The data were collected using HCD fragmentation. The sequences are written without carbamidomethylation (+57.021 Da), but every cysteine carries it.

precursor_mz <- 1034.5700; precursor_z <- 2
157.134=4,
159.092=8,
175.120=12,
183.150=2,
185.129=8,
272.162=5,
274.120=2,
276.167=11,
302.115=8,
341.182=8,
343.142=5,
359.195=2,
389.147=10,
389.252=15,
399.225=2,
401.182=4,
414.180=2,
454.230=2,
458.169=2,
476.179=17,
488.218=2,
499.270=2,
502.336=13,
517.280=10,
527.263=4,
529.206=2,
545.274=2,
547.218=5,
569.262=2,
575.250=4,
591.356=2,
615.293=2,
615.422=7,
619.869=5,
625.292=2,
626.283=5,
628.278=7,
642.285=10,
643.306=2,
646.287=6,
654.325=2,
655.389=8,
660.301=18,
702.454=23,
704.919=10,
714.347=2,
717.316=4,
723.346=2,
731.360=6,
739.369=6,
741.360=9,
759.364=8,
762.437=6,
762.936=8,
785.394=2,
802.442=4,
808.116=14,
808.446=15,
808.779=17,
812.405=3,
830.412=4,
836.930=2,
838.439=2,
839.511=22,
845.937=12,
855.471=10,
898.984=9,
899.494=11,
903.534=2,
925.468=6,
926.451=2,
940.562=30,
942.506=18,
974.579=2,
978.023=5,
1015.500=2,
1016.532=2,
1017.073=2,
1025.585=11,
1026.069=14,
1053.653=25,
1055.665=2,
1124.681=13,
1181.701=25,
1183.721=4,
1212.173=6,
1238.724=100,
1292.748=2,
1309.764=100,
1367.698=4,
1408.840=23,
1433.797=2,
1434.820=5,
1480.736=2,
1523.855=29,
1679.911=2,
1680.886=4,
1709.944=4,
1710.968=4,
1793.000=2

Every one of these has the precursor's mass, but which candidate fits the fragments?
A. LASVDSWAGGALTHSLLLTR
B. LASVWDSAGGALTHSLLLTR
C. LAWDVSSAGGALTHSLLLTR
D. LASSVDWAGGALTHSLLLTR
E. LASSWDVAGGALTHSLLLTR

E. The b and y ion matches total 24 for A, 24 for B, 22 for C, 27 for D and 33 for E.

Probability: 99%
What each peak is:
- y12+, 1238.724
- y13+, 1309.764
- y8+, 940.562
- y15+, 1523.855
- y9+, 1053.653
- y11+, 1181.701
- y14+, 1408.840
- y6+, 702.454
- y7+, 839.511
- y18++, 942.506
- b6+, 660.301
- int SSWD, 476.179
- y3+, 389.252
- y10+, 1124.681
- y4+, 502.336
- y1+, 175.120
- y2+, 276.167
- b6-H2O+, 642.285
- a5+, 517.280
- int SWD, 389.147
- y16++, 855.471
- y14++, 704.919
- b7-H2O+, 741.360
- y17++, 898.984
- int WD, 302.115
- y13++, 655.389
- b4-H2O+, 341.182
- y15++ iso1, 762.936
- b7+, 759.364
- imm. W, 159.092
- b2+, 185.129
- y5+, 615.422
- y15++, 762.437
- y19++, 978.023
- b3+, 272.162
- y12++, 619.869
- int WDV, 401.182
- y16+, 1709.944
- a2+, 157.134
- b8+, 830.412
- b5-H2O+, 527.263
- b8-H2O+, 812.405
- b10-H2O+, 926.451
- int SWDV, 488.218
- b11+, 1015.500
- int SW, 274.120
- y11++, 591.356
- b5+, 545.274
- y13-NH3+, 1292.748
- b4+, 359.195